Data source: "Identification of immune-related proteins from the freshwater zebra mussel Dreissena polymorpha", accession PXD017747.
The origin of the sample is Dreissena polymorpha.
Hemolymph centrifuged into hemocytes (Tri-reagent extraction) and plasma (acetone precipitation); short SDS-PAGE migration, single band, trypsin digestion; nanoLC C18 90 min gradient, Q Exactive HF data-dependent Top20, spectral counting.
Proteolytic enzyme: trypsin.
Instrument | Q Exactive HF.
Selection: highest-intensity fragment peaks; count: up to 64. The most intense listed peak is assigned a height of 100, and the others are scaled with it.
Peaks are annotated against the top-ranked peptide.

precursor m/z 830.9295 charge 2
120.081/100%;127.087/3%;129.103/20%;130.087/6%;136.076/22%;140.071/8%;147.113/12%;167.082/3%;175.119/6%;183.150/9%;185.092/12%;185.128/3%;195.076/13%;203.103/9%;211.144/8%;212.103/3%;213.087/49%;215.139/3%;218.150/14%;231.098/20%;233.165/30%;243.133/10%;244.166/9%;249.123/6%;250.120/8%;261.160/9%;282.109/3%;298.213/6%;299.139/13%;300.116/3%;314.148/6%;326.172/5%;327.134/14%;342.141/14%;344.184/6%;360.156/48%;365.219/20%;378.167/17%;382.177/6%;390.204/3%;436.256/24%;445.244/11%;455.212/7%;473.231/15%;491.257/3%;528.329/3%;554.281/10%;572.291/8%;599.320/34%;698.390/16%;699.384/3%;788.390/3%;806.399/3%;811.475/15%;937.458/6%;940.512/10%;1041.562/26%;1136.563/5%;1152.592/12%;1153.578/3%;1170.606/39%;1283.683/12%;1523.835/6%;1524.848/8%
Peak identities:
m/z 147.113: y1 +K
m/z 218.150: y2 +A
m/z 365.219: y3 +F
m/z 436.256: y4 +A
m/z 599.320: y5 +Y
m/z 698.390: y6 +V
m/z 811.475: y7 +L
m/z 940.512: y8 +E
m/z 1041.562: y9 +T
m/z 1170.606: y10 +E
m/z 1283.683: y11 +I
m/z 231.098: b2 +ET
m/z 378.167: b3 +F
m/z 129.103: y1-H2O
m/z 130.087: y1-NH3
m/z 1152.592: y10-H2O
m/z 1153.578: y10-NH3
m/z 213.087: b2-H2O
m/z 360.156: b3-H2O
m/z 203.103: a2
m/z 215.139: internal-IE-CO
m/z 233.165: internal-FI-CO
m/z 243.133: internal-IE
m/z 249.123: internal-TF
m/z 261.160: internal-FI
m/z 326.172: internal-IET-H2O
m/z 344.184: internal-IET
m/z 382.177: internal-YAF
m/z 390.204: internal-FIE
m/z 120.081: imm F
m/z 136.076: imm Y
Rank 1: ETFIETELVYAFAK
Match confidence: almost certain
Modified residues: none
Formula: C79H117N15O24
Theoretical neutral mass: 1659.8396 Da
Precursor mass error: +2.9 ppm
Share of listed intensity explained: 72%
Observed mass: 1659.844 Da
Order taken from the database: E1-T2